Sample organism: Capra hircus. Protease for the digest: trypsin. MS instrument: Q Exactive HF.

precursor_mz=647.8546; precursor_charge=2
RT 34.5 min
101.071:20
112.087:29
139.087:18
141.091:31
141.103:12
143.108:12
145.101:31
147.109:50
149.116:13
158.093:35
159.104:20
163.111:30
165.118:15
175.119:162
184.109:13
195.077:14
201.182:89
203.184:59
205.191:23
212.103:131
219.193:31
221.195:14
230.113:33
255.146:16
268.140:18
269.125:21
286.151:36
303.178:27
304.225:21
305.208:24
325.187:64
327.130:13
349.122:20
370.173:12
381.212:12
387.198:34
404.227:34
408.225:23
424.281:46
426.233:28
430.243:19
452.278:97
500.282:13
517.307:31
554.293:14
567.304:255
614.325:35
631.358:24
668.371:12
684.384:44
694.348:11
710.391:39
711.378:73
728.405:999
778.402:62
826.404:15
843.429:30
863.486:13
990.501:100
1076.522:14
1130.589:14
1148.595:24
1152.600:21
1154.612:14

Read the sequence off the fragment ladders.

Taking the precursor at m/z 647.8546 with its charge of 2+, we get a neutral mass of 1293.695 Da.

Start at 19.018 (water plus a proton) and follow the y series from the C-terminus:
y1 175.119: +156.101 = R
y2 303.178: +128.059 = Q
y3 404.227: +101.049 = T
y4 517.307: +113.080 = L/I
y5 631.358: +114.051 = N
y6 728.405: +97.047 = P
y7 843.429: +115.024 = D
From the final y ion to the whole peptide (MH+): 451.27 = F with the terminal +304.21

The b series goes from the N-terminus, and its starting value is a proton (1.007):
b1 452.278: +451.271 = F with the terminal +304.21
b2 567.304: +115.026 = D
b4 778.402: +211.098 = a mass that would fit N + P

The spectrum matches (+304.21)-FDPNLTQR, whose calculated mass is 1293.698 Da. Note that the steps do not separate L from I.

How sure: firm, 99%
What each peak is:
y6 728.405
b2 567.304
y1 175.119
internal-PN 212.103
b1 452.278
y6-NH3 711.378
internal-PNL 325.187
b4 778.402
a1 424.281
y6-H2O 710.391
y2-NH3 286.151
y1-NH3 158.093
y5-NH3 614.325
y3-NH3 387.198
y3 404.227
internal-TQ 230.113
y4 517.307
y7 843.429
immonium R-NH3 112.087
internal-PNLT 426.233
y2 303.178
y5 631.358
immonium Q 101.071
y7-NH3 826.404
internal-PNLTQ 554.293
internal-DPN 327.130
y4-NH3 500.282
internal-PN-CO 184.109